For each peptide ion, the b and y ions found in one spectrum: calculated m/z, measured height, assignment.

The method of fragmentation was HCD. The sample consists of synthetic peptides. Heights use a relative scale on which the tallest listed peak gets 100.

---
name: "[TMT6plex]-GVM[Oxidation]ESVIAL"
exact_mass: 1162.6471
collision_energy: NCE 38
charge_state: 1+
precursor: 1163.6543
mz: [287.192,386.260,533.295,631.366,662.338,749.370,848.439,961.523,1032.560]
intensity: [68,100,16,2,30,61,36,14,5]
label: ["b(1)","b(2)","b(3)","y(6)","b(4)","b(5)","b(6)","b(7)","b(8)"]

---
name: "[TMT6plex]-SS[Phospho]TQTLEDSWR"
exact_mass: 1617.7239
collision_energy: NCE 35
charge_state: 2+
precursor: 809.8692
mz: [175.119,317.202,361.198,448.230,484.201,563.257,692.300,713.307,805.384,906.432,1034.490,1056.481,1135.538,1171.508]
intensity: [57,21,9,100,3,20,7,2,8,11,4,5,12,3]
label: ["y(1)","b(1)","y(2)","y(3)","b(2)","y(4)","y(5)","b(4)","y(6)","y(7)","y(8)","b(7)","y(9)","b(8)"]

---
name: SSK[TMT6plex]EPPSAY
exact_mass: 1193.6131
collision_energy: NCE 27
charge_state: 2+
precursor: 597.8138
mz: [175.071,182.081,253.118,379.716,428.242,437.203,471.758,507.277,532.329,534.256,661.372,663.298,758.425,942.509,1013.547]
intensity: [1,6,6,10,17,8,24,100,10,64,84,1,13,12,6]
label: ["b(2)","y(1)","y(2)","b(5)++","b(6)++","y(4)","b(7)++","b(8)++","b(3)","y(5)","b(4)","y(6)","b(5)","b(7)","b(8)"]